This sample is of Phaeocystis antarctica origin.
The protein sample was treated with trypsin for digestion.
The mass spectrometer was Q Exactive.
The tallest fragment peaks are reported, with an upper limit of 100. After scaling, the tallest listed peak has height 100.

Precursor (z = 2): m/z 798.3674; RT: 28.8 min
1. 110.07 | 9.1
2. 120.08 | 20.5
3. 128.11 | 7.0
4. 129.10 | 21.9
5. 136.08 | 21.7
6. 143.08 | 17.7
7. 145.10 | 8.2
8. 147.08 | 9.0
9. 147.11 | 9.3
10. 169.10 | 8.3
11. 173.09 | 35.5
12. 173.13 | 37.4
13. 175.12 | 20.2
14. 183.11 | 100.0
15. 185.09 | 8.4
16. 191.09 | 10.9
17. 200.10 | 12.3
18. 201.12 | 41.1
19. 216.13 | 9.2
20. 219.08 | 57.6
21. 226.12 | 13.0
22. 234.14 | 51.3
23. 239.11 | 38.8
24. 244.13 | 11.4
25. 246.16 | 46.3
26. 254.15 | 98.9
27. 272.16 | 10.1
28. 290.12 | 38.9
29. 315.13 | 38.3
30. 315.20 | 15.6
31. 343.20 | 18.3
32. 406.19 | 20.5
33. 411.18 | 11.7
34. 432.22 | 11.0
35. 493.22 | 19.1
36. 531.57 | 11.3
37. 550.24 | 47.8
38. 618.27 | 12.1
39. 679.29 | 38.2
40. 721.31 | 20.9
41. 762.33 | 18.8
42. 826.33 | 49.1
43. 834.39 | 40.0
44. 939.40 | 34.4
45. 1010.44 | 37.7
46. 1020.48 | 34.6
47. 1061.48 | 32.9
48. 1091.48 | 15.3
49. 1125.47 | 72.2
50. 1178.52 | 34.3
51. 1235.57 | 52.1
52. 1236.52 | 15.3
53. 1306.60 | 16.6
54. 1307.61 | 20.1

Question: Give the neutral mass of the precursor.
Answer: 1594.720 Da [(m/z − 1.00728) × 2].

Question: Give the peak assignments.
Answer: 175.12 y1, 191.09 a2, 219.08 b2, 226.12 b3-CH4SO, 246.16 y2, 290.12 b3, 721.31 y7, 834.39 y8

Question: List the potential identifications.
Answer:
1. M(ox)AAASQSVLSGTDDAR - 99%

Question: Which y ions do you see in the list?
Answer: y1, y2, y7 and y8.

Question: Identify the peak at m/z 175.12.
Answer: The peak at m/z 175.12 is assigned to y1, which represents the last residue (R), charge 1+.